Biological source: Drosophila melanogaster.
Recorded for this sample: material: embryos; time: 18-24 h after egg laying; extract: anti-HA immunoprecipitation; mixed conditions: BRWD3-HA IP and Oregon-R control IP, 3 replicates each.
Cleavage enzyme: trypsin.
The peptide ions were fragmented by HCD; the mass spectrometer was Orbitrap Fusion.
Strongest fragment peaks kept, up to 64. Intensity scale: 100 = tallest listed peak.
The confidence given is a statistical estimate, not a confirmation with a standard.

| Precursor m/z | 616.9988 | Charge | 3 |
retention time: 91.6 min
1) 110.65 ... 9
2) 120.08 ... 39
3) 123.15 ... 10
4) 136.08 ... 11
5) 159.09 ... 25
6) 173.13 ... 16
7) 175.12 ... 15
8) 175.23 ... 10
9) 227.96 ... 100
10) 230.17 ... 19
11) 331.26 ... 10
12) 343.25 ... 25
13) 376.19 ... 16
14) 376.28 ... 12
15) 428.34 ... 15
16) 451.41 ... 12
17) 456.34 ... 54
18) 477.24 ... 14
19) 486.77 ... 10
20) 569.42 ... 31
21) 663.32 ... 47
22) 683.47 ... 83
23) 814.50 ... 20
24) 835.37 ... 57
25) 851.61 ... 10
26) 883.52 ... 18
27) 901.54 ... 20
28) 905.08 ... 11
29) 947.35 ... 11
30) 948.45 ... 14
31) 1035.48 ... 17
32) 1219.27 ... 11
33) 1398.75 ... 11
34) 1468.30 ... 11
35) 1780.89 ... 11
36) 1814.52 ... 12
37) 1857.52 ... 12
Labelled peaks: [(175.12, "y1 +R"), (376.19, "y3 +SN"), (477.24, "y4 +T"), (663.32, "y5 +W"), (835.37, "y7 +GD"), (948.45, "y8 +I"), (1035.48, "y9 +S"), (343.25, "b1 +(+229.16)-L"), (456.34, "b2 +L"), (569.42, "b3 +I"), (683.47, "b4 +N"), (814.50, "b5 +M"), (901.54, "b6 +S"), (883.52, "b6-H2O"), (428.34, "a2"), (159.09, "imm W"), (230.17, "whole tag")]
Sequence: (+229.16)-LLINMSIGDWTSNR, probability 99%
Monoisotopic mass: 1847.9767 Da
Error: -1.1 ppm
Share of listed intensity explained: 59%
Source protein: Replication protein A 70 kDa DNA-binding subunit (RPA1, Q24492)
Position in protein: 497-510
Stretches of unproven order: G8-D9, S12-N13